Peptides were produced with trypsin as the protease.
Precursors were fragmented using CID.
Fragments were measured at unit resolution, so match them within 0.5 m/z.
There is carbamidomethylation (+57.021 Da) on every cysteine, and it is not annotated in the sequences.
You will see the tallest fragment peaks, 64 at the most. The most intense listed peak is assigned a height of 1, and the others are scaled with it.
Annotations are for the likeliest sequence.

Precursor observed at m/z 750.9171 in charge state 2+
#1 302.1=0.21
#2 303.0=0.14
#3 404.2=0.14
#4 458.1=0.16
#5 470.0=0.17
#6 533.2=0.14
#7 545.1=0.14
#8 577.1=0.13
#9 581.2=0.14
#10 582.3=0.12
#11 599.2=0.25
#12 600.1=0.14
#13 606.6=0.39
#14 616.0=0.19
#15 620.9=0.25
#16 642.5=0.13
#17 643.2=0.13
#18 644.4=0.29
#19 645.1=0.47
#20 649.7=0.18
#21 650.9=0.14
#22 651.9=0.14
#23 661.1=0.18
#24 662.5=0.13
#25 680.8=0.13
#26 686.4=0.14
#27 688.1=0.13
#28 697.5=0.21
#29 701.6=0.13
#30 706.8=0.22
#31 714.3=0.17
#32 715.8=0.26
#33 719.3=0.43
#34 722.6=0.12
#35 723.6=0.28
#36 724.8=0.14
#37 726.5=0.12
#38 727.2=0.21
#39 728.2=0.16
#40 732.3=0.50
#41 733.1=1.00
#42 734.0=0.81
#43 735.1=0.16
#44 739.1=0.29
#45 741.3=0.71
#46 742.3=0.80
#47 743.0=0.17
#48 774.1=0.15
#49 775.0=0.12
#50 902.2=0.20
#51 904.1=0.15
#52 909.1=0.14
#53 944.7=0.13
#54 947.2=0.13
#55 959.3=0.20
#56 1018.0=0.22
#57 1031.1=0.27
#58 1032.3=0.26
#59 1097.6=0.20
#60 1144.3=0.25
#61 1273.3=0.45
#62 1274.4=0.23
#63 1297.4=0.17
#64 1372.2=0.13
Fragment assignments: 404.2 = y4, 533.2 = y5, 661.1 = y6, 774.1 = y7, 902.2 = y8, 1031.1 = y9, 1144.3 = y10, 1273.3 = y11, 470.0 = b4, 599.2 = b5, 727.2 = b6, 1297.4 = b11, 1274.4 = y11 M+1
Candidate sequences:
- KVEIEQLQETVGK: 99%
Modified residues: none
Chemical formula: C65H113N17O23
Precursor error: +0.1 ppm
Matched intensity: 19%
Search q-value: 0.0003